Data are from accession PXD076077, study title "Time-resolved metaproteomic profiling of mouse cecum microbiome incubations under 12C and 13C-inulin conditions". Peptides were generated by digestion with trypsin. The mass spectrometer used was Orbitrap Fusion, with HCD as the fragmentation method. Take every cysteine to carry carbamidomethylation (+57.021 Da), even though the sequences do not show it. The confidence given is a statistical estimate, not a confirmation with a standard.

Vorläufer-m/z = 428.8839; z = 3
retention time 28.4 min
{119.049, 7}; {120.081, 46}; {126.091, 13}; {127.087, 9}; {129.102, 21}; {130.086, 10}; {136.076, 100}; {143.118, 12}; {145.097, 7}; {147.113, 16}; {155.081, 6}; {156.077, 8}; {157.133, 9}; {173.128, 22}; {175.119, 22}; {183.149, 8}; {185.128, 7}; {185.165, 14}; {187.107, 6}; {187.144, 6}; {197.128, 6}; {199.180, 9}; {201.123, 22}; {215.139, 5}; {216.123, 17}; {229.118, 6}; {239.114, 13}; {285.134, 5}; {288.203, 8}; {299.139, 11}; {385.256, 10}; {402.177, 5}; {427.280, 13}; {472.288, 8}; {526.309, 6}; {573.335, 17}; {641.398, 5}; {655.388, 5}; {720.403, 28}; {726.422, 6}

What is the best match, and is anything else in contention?
1. YYTHFTSPIR (confident)

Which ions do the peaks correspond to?
y1 (175.12), y2 (288.20), y3 (385.26), y4 (472.29), y5 (573.34), y6 (720.40), a2 (299.14), internal TH (239.11), internal HF (285.13), internal YTH (402.18), Imm-F (120.08), Imm-Y (136.08)

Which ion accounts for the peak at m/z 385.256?
m/z: 385.256 | Ion: y3 | Description: the last 3 residues (PIR), charge 1+